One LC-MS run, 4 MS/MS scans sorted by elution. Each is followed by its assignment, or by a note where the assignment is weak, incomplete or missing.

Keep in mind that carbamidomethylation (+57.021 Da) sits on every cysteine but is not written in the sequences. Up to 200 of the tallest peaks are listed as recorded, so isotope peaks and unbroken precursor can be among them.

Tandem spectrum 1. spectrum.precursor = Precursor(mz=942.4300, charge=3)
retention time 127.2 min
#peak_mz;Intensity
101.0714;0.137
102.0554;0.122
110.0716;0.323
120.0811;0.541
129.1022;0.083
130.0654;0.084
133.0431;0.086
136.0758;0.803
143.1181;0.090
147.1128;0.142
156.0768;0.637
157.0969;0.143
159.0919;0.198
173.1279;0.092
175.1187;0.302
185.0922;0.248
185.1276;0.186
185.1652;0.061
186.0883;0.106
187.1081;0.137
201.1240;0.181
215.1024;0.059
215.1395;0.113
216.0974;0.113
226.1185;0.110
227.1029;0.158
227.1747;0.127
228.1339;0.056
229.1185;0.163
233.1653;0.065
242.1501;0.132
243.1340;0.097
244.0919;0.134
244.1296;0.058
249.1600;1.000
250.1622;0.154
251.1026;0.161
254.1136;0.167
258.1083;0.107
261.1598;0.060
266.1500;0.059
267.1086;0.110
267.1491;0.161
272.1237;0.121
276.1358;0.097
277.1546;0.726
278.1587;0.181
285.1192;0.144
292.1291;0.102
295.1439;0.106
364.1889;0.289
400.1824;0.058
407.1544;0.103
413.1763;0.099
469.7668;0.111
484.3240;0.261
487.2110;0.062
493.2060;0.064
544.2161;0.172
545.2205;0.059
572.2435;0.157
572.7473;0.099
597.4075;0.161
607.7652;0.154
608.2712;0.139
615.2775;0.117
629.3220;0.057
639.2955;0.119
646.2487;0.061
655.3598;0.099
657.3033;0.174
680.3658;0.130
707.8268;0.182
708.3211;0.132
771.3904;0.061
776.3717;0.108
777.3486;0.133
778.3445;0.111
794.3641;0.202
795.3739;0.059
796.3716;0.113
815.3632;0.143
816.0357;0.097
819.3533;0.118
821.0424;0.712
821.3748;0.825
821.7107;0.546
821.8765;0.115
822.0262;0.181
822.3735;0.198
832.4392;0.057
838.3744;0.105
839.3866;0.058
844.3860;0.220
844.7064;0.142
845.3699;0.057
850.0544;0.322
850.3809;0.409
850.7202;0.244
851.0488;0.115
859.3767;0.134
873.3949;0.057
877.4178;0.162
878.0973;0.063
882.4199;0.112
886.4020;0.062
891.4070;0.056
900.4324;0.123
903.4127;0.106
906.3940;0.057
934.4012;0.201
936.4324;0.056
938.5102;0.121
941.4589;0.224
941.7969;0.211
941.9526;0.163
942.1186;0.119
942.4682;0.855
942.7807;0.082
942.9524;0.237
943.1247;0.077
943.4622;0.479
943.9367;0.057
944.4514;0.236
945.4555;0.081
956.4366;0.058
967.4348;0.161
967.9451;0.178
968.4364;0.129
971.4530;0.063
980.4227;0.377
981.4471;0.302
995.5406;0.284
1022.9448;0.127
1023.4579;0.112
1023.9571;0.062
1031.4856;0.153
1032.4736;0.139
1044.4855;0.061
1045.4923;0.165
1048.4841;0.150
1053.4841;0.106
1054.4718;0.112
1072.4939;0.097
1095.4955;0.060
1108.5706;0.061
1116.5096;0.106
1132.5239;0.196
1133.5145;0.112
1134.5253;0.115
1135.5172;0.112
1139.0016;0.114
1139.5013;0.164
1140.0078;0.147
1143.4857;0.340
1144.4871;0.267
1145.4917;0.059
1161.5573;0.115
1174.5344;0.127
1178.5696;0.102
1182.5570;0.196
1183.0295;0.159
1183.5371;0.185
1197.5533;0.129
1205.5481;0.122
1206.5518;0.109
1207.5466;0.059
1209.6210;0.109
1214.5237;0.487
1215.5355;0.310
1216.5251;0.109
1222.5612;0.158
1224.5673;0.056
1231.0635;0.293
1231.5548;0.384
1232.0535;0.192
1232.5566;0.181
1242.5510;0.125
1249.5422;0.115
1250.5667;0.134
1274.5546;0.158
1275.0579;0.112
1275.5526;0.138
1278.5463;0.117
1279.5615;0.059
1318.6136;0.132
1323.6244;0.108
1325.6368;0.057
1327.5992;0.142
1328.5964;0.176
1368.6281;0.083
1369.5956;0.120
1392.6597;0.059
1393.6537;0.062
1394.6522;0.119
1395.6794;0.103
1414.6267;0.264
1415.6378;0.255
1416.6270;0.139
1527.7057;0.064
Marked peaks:
| m/z | ion |
|---|---|
| 156.0768 | y1 |
| 285.1192 | y2 |
| 413.1763 | y3 |
| 544.2161 | y4 |
| 657.3033 | y5 |
| 794.3641 | y6 |
| 980.4227 | y8 |
| 1143.4857 | y9 |
| 572.2435 | y9(2+) |
| 1214.5237 | y10 |
| 607.7652 | y10(2+) |
| 1327.5992 | y11 |
| 1414.6267 | y12 |
| 707.8268 | y12(2+) |
| 1527.7057 | y13 |
| 967.4348 | y16(2+) |
| 1031.4856 | y17(2+) |
| 1095.4955 | y18(2+) |
| 1139.0016 | y19(2+) |
| 1231.0635 | y21(2+) |
| 821.0424 | y21(3+) |
| 1274.5546 | y22(2+) |
| 850.0544 | y22(3+) |
| 277.1546 | b2 |
| 364.1889 | b3 |
| 891.4070 | b8 |
| 1054.4718 | b9 |
| 1182.5570 | b10 |
| 267.1086 | y2-H2O |
| 639.2955 | y5-H2O |
| 777.3486 | y6-NH3 |
| 1022.9448 | y17-NH3(2+) |
| 1222.5612 | y21-NH3(2+) |
| 873.3949 | b8-H2O |
| 1392.6597 | b12-H2O |
| 1132.5239 | b20-NH3(2+) |
| 1197.5533 | b21-H2O(2+) |
| 249.1600 | a2 |
| 936.4324 | precursor-NH3(3+) |
| 157.0969 | internal SP-CO |
| 173.1279 | internal IS-CO |
| 185.0922 | internal SP |
| 185.1276 | internal IA |
| 201.1240 | internal IS |
| 216.0974 | internal SQ |
| 229.1185 | internal DI |
| 244.0919 | internal QD |
| 251.1026 | internal YS |
| 254.1136 | internal SPS-H2O |
| 258.1083 | internal QE |
| 272.1237 | internal SPS |
| 292.1291 | internal QY |
| 400.1824 | internal PSSQ |
| 407.1544 | internal YQD |
| 101.0714 | imm(Q) |
| 102.0554 | imm(E) |
| 110.0716 | imm(H) |
| 136.0758 | imm(Y) |
| 250.1622 | a2 isotope |
| 278.1587 | b2 isotope |
| 545.2205 | y4 isotope |
| 572.7473 | y9(2+) isotope |
| 608.2712 | y10(2+) isotope |
| 795.3739 | y6 isotope |
| 821.3748 | y21(3+) isotope |
| 821.7107 | y21(3+) 2nd isotope |
| 967.9451 | y16(2+) isotope |
| 1139.5013 | y19(2+) isotope |
| 1140.0078 | y19(2+) 2nd isotope |
| 1144.4871 | y9 isotope |
| 1145.4917 | y9 2nd isotope |
| 1215.5355 | y10 isotope |
| 1231.5548 | y21(2+) isotope |
| 1232.0535 | y21(2+) 2nd isotope |
| 1232.5566 | y21(2+) 3rd isotope |
| 1275.0579 | y22(2+) isotope |
| 1275.5526 | y22(2+) 2nd isotope |
| 1328.5964 | y11 isotope |
| 1393.6537 | b12-H2O isotope |
| 1415.6378 | y12 isotope |
Leading candidate: LYSPSSQQYQDISIAYGEHLMQEH with an M+1 precursor
Estimated probability: 75%
Not ruled out: LYSPSSQ[Deamidated]QYQDISIAYGEHLMQEH (10%); LYSPSSQQ[Deamidated]YQDISIAYGEHLMQEH (5%)

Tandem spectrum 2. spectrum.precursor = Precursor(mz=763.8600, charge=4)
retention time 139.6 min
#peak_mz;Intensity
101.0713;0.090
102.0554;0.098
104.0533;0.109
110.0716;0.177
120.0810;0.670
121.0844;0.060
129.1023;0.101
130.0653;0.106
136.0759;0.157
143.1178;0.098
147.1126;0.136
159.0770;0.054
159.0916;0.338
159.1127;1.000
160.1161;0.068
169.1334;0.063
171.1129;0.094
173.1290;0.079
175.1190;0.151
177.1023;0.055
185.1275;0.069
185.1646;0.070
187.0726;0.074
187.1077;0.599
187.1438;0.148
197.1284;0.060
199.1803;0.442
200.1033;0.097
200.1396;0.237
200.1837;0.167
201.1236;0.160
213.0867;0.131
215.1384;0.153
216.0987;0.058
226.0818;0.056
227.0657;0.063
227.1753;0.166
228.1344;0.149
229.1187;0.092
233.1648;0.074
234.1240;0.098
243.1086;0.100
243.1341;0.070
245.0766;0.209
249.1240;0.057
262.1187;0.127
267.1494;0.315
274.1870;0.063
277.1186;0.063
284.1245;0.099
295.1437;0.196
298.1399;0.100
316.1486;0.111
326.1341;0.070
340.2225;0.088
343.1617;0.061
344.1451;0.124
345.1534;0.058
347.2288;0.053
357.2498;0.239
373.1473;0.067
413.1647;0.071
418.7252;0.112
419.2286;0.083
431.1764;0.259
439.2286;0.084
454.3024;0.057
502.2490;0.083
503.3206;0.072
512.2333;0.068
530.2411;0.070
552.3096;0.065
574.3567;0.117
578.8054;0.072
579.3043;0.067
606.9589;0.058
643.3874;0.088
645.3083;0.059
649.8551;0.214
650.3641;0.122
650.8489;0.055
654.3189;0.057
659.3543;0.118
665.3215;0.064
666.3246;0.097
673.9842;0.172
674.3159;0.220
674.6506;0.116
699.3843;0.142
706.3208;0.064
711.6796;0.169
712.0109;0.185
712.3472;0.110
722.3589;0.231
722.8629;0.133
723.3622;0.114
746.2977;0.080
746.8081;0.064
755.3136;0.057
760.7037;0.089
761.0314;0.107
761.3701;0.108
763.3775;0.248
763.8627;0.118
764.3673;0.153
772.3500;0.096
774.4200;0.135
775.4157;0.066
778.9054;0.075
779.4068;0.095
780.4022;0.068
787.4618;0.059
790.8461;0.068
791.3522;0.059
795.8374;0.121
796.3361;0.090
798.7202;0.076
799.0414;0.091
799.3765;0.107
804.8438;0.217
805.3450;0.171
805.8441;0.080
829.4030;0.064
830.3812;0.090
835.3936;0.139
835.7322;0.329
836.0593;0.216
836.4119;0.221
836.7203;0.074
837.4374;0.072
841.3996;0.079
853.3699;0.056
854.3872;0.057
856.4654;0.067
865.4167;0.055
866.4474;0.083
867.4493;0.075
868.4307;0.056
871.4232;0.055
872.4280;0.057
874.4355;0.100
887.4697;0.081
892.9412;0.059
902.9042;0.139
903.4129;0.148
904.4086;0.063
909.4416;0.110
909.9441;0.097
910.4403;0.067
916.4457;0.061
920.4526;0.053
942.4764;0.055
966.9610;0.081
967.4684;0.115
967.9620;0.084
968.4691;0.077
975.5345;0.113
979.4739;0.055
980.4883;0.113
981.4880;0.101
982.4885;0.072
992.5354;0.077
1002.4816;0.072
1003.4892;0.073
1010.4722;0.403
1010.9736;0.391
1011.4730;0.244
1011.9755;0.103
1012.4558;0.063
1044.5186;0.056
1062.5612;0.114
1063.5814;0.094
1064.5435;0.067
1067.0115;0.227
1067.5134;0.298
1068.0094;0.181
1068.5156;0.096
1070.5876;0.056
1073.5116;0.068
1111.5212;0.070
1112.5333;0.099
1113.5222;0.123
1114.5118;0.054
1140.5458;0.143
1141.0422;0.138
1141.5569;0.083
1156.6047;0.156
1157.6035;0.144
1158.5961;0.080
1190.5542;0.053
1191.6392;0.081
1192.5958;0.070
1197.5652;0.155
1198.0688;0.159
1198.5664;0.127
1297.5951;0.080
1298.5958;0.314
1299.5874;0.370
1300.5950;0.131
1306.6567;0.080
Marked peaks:
| m/z | ion |
|---|---|
| 175.1190 | y1 |
| 439.2286 | y3 |
| 552.3096 | y4 |
| 699.3843 | y5 |
| 418.7252 | y6(2+) |
| 992.5354 | y8 |
| 1063.5814 | y9 |
| 1191.6392 | y11 |
| 1306.6567 | y12 |
| 722.3589 | y13(2+) |
| 778.9054 | y14(2+) |
| 909.4416 | y16(2+) |
| 966.9610 | y17(2+) |
| 1010.4722 | y18(2+) |
| 673.9842 | y18(3+) |
| 1067.0115 | y19(2+) |
| 711.6796 | y19(3+) |
| 1140.5458 | y20(2+) |
| 760.7037 | y20(3+) |
| 1197.5652 | y21(2+) |
| 798.7202 | y21(3+) |
| 841.3996 | y22(3+) |
| 874.4355 | y23(3+) |
| 187.1077 | b2 |
| 316.1486 | b3 |
| 431.1764 | b4 |
| 530.2411 | b5 |
| 772.3500 | b7 |
| 645.3083 | y12-NH3(2+) |
| 298.1399 | b3-H2O |
| 413.1647 | b4-H2O |
| 512.2333 | b5-H2O |
| 755.3136 | b7-NH3 |
| 1298.5958 | b24-NH3(2+) |
| 159.1127 | a2 |
| 502.2490 | a5 |
| 173.1290 | internal LS-CO |
| 187.1438 | internal TI-CO |
| 197.1284 | internal TI-H2O |
| 200.1033 | internal GAA |
| 200.1396 | internal VQ-CO |
| 201.1236 | internal LS |
| 215.1384 | internal TI |
| 227.0657 | internal ED-H2O |
| 228.1344 | internal VQ |
| 229.1187 | internal VE |
| 234.1240 | internal NF-CO |
| 243.1086 | internal QN |
| 245.0766 | internal ED |
| 262.1187 | internal NF |
| 326.1341 | internal VED-H2O |
| 343.1617 | internal DVQ |
| 344.1451 | internal VED |
| 101.0713 | imm(Q) |
| 102.0554 | imm(E) |
| 110.0716 | imm(H) |
| 120.0810 | imm(F) |
| 136.0759 | imm(Y) |
| 121.0844 | imm(F) isotope |
| 160.1161 | a2 isotope |
| 419.2286 | y6(2+) isotope |
| 674.3159 | y18(3+) isotope |
| 674.6506 | y18(3+) 2nd isotope |
| 712.0109 | y19(3+) isotope |
| 712.3472 | y19(3+) 2nd isotope |
| 722.8629 | y13(2+) isotope |
| 723.3622 | y13(2+) 2nd isotope |
| 761.0314 | y20(3+) isotope |
| 761.3701 | y20(3+) 2nd isotope |
| 779.4068 | y14(2+) isotope |
| 909.9441 | y16(2+) isotope |
| 910.4403 | y16(2+) 2nd isotope |
| 967.4684 | y17(2+) isotope |
| 967.9620 | y17(2+) 2nd isotope |
| 968.4691 | y17(2+) 3rd isotope |
| 1010.9736 | y18(2+) isotope |
| 1011.4730 | y18(2+) 2nd isotope |
| 1011.9755 | y18(2+) 3rd isotope |
| 1067.5134 | y19(2+) isotope |
| 1068.0094 | y19(2+) 2nd isotope |
| 1068.5156 | y19(2+) 3rd isotope |
| 1141.0422 | y20(2+) isotope |
| 1198.0688 | y21(2+) isotope |
| 1198.5664 | y21(2+) 2nd isotope |
Leading candidate: SVEDVQNFLSDCTIHDGAAGVHFIYTR with an M+1 precursor
Estimated probability: 75%
Not ruled out: SVEDVQ[Deamidated]NFLSDCTIHDGAAGVHFIYTR (10%); something unlisted (15%)
The 1 Da shift has two readings: isotope or deamidation.

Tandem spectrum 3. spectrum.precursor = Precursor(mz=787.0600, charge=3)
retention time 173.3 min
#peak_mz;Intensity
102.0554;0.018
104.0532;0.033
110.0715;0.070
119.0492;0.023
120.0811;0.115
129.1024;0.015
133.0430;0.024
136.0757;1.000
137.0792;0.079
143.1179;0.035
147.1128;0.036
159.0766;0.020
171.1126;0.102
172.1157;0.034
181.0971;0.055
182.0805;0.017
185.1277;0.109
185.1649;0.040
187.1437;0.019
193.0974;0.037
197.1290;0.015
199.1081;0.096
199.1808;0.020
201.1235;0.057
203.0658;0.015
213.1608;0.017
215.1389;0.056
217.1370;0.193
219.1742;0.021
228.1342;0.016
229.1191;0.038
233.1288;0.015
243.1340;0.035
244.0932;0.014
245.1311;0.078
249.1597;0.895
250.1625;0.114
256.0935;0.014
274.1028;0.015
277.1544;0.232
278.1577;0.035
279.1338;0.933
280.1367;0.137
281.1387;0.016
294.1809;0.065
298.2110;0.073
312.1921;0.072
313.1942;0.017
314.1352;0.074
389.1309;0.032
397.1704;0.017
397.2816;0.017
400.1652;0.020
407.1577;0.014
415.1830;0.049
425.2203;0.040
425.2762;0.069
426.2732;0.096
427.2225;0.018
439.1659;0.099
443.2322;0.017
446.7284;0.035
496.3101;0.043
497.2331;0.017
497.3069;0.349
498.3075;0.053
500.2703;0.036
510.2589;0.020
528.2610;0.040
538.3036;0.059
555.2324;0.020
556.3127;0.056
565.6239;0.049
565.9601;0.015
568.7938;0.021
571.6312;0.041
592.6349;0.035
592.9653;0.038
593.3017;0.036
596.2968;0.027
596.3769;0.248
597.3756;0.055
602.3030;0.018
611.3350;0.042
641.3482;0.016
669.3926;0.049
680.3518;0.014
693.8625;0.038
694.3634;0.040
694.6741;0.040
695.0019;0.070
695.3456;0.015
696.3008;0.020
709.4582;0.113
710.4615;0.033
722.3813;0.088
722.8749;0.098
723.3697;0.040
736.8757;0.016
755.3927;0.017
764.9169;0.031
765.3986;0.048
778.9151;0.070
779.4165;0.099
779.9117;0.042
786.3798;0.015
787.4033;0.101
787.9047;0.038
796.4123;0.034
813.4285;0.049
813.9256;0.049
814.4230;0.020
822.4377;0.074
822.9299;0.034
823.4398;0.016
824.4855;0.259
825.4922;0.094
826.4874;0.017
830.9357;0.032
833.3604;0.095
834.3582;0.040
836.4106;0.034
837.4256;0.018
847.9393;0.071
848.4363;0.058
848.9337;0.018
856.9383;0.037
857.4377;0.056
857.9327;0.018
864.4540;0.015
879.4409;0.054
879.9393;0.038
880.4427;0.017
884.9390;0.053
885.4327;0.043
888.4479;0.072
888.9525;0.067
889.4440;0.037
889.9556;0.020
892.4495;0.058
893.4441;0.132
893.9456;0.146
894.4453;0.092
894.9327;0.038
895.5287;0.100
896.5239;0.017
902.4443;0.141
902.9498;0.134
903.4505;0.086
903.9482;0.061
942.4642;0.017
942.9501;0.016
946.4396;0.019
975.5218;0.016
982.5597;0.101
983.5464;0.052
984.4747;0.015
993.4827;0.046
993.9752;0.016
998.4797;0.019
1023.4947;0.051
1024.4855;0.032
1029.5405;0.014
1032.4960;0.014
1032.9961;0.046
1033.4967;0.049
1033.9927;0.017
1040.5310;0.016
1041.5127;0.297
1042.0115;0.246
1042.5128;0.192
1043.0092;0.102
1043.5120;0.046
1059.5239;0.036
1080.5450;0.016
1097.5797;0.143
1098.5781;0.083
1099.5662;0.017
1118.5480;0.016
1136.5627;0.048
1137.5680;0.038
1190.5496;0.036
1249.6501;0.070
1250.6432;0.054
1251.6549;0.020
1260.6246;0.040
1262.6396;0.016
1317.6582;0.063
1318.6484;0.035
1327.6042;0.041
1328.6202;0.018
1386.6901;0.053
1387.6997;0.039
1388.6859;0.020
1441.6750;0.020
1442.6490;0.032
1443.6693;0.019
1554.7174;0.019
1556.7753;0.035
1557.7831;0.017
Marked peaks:
| m/z | ion |
|---|---|
| 182.0805 | y1 |
| 279.1338 | y2 |
| 439.1659 | y3 |
| 696.3008 | y6 |
| 833.3604 | y7 |
| 946.4396 | y8 |
| 1059.5239 | y9 |
| 1190.5496 | y10 |
| 1327.6042 | y11 |
| 1441.6750 | y12 |
| 884.9390 | y15(2+) |
| 942.4642 | y16(2+) |
| 1041.5127 | y18(2+) |
| 694.6741 | y18(3+) |
| 277.1544 | b2 |
| 1040.5310 | b18(2+) |
| 984.4747 | y17-NH3(2+) |
| 1032.4960 | y18-H2O(2+) |
| 1032.9961 | y18-NH3(2+) |
| 1080.5450 | b19-NH3(2+) |
| 249.1597 | a2 |
| 143.1179 | internal GL-CO |
| 171.1126 | internal GL |
| 181.0971 | internal PT-H2O |
| 187.1437 | internal TL-CO |
| 197.1290 | internal TL-H2O |
| 199.1081 | internal PT |
| 201.1235 | internal LS |
| 215.1389 | internal TL |
| 217.1370 | internal ML-CO |
| 228.1342 | internal LN |
| 245.1311 | internal ML |
| 294.1809 | internal LPT-H2O |
| 312.1921 | internal LPT |
| 314.1352 | internal PTD |
| 415.1830 | internal PTDT |
| 641.3482 | internal PTDTLL |
| 104.0532 | imm(M) |
| 110.0715 | imm(H) |
| 133.0430 | imm(C(cam)) |
| 136.0757 | imm(Y) |
| 137.0792 | imm(Y) isotope |
| 172.1157 | internal GL isotope |
| 250.1625 | a2 isotope |
| 278.1577 | b2 isotope |
| 280.1367 | y2 isotope |
| 281.1387 | y2 2nd isotope |
| 313.1942 | internal LPT isotope |
| 834.3582 | y7 isotope |
| 885.4327 | y15(2+) isotope |
| 1033.4967 | y18-NH3(2+) isotope |
| 1033.9927 | y18-NH3(2+) 2nd isotope |
| 1042.0115 | y18(2+) isotope |
| 1042.5128 | y18(2+) 2nd isotope |
| 1043.0092 | y18(2+) 3rd isotope |
Leading candidate: YLPTDTLLNHMLIHGLSCPY with an M+1 precursor
Estimated probability: 90%
Monoisotopic mass: 2357.1548 Da

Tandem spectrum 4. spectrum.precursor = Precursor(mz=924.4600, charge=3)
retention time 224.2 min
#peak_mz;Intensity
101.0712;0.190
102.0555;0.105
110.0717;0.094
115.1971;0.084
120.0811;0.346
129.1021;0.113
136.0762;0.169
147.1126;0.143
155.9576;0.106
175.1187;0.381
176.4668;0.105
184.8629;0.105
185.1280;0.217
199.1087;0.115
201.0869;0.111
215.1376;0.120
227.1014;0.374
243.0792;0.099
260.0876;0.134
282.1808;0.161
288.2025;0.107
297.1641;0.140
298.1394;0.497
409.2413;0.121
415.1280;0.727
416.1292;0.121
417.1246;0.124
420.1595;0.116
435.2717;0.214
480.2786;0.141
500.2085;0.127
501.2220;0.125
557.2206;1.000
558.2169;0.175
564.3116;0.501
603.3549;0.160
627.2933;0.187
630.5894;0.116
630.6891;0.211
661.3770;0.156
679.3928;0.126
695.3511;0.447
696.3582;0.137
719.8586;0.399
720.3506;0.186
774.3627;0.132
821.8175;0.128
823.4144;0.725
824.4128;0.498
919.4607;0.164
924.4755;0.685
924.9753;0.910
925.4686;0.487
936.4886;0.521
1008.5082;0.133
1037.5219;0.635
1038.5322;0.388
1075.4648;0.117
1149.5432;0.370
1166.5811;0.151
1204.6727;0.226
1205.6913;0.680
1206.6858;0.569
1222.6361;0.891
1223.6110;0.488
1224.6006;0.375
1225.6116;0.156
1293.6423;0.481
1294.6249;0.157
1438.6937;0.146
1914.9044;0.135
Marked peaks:
| m/z | ion |
|---|---|
| 175.1187 | y1 |
| 288.2025 | y2 |
| 435.2717 | y3 |
| 564.3116 | y4 |
| 695.3511 | y5 |
| 823.4144 | y6 |
| 936.4886 | y7 |
| 1166.5811 | y9 |
| 1223.6110 | y10 |
| 1294.6249 | y11 |
| 260.0876 | b3 |
| 557.2206 | b6 |
| 919.4607 | y7-NH3 |
| 1149.5432 | y9-NH3 |
| 282.1808 | internal PLA |
| 298.1394 | internal PEA |
| 409.2413 | internal PTPL |
| 480.2786 | internal PTPLA |
| 101.0712 | imm(Q) |
| 102.0555 | imm(E) |
| 120.0811 | imm(F) |
| 696.3582 | y5 isotope |
| 824.4128 | y6 isotope |
Leading candidate: SGDPEAPTPLALAEQAGQ[Deamidated]TLQMEFLR
Estimated probability: 70%
Not ruled out: SGDPEAPTPLALAEQAGQTLQMEFLR with an M+1 precursor (10%); SGDPEAPTPLALAEQ[Deamidated]AGQTLQMEFLR (5%)

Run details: The sample is from Homo sapiens. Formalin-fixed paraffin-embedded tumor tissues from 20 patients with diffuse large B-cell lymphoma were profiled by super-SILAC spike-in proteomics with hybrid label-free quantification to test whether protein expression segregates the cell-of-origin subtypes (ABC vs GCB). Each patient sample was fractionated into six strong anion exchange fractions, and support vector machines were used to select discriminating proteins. Experimental condition: material: formalin-fixed paraffin-embedded tumor tissue; clinical group: diffuse large B-cell lymphoma; mixed: patient tumor and super-SILAC cell line standard; extract: tryptic peptides, strong anion exchange fractionation. Fragmented using HCD.